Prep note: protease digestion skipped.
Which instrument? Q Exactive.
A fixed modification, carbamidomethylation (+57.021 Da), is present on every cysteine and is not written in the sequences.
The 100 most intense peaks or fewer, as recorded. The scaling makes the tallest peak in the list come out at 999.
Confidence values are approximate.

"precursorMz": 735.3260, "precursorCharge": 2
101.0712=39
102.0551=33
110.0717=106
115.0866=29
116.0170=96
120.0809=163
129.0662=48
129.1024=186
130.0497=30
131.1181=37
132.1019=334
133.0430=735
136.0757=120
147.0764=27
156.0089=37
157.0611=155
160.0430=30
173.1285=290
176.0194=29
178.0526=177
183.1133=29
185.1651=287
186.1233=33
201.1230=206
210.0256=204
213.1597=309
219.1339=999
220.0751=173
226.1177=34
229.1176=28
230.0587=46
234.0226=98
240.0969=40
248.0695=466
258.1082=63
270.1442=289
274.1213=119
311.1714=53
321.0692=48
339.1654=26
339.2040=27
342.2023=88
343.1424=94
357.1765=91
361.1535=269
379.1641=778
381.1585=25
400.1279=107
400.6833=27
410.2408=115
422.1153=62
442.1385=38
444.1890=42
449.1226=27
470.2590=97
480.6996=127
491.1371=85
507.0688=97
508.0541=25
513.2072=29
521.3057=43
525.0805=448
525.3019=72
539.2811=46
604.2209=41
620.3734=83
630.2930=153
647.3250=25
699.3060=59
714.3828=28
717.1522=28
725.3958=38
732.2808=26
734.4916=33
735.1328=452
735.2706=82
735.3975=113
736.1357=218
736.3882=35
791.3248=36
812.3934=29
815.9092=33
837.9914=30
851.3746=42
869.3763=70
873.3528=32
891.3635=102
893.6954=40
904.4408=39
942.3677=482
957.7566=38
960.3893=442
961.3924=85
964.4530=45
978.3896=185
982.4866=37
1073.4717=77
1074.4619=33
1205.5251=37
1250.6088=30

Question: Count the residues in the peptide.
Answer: It has 12 residues.

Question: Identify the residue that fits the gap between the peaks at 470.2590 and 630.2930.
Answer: The residue mass of cysteine (C) with carbamidomethylation is 160.0306, which matches the gap of 160.0340.

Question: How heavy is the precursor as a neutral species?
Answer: The value is 1468.637 Da, the product of (m/z − 1.00728) and 2.

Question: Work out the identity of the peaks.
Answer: 132.1019 y1, 219.1339 y2, 379.1641 y3, 213.1597 b2, 342.2023 b3, 470.2590 b4, 630.2930 b5, 891.3635 b7, 201.1230 y2-H2O, 361.1535 y3-H2O, 873.3528 b7-H2O, 960.3893 b8-H2O, 1073.4717 b9-H2O, 1074.4619 b9-NH3, 185.1651 a2, 339.1654 internal-VEQ-H2O, 357.1765 internal-VEQ, 422.1153 internal-CCT, 101.0712 immonium Q, 102.0551 immonium E, 133.0430 immonium C(cam), 961.3924 b8-H2O iso1

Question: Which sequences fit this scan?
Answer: IVEQCCTSICSL [secure, 99%]

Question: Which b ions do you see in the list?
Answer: b2, b3, b4, b5 and b7.

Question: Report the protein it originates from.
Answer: Insulin (INS, P01308), residues 91 to 102.

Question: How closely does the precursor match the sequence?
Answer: The expected m/z is 735.3253, making the error +1.0 ppm.